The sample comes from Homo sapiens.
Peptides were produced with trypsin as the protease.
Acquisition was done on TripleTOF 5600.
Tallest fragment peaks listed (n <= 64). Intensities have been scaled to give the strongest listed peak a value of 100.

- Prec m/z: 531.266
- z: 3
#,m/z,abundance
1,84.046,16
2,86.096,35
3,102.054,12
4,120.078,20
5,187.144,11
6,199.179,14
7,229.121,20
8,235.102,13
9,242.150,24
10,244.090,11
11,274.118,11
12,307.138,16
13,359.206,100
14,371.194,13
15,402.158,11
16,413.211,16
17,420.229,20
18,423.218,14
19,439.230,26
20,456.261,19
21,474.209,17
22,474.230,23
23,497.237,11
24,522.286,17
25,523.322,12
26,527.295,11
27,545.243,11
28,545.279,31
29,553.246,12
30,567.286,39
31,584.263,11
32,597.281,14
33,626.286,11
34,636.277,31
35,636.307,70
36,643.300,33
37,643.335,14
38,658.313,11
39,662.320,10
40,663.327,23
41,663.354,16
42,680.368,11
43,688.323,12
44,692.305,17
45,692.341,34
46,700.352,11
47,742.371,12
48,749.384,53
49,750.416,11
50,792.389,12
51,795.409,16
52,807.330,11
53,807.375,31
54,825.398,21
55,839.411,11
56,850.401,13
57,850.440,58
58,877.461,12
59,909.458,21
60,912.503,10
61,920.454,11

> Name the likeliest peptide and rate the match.
LQESGQVTISELC[+57.0215]K - 99%

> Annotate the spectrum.
84.046,imm. E-H2O
86.096,imm. L/I
102.054,imm. E
242.150,b2
307.138,y2
371.194,b3
420.229,y3
497.237,b5-H2O
626.286,b6-NH3
636.307,y5
643.300,b6
742.371,b7
749.384,y6
825.398,b8-H2O
850.440,y7

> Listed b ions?
b2, b3, b6 and b7.